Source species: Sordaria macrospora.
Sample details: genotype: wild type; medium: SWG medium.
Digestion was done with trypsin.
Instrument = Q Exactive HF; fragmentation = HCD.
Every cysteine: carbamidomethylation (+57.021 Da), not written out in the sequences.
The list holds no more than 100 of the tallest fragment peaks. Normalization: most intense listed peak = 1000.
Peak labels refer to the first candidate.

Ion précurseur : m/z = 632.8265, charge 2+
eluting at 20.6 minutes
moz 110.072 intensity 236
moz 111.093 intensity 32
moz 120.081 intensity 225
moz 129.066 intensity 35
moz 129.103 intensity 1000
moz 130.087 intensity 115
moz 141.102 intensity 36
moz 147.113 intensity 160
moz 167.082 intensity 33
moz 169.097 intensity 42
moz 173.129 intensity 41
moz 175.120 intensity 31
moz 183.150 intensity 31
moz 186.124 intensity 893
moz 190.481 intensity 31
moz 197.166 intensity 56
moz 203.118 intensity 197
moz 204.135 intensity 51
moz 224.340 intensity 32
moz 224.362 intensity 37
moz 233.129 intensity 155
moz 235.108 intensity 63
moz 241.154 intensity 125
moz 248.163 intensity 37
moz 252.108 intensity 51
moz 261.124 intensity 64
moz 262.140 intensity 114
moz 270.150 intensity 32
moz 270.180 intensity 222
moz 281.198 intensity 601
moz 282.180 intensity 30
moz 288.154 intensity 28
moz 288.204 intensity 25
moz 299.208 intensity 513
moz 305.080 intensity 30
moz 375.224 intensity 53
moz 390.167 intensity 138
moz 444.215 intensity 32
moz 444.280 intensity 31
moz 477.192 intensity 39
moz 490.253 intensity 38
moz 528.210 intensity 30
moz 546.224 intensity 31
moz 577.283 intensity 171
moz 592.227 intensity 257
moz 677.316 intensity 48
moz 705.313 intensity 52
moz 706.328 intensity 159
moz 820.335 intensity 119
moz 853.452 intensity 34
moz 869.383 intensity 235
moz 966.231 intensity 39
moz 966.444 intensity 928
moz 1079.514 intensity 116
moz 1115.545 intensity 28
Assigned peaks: y1-H2O (129.103) | y8 (966.444) | b2 (186.124) | b3-H2O (281.198) | b3 (299.208) | PYESD internal (592.227) | y7 (869.383) | y5 (577.283) | y1 (147.113) | y6 (706.328) | PY-CO internal (233.129) | PYE internal (390.167) | y9 (1079.514) | y1-NH3 (130.087) | y2 (262.140) | PY internal (261.124) | y3 (375.224) | PYESDI internal (705.313) | b2-NH3 (169.097) | y4 (490.253) | b3-NH3 (282.180)
Leading candidate: GKLPYESDIDK
ID confidence: 99%
Calculated mass: 1263.6347 Da
Intensity explained: 73%
Observed mass: 1263.638 Da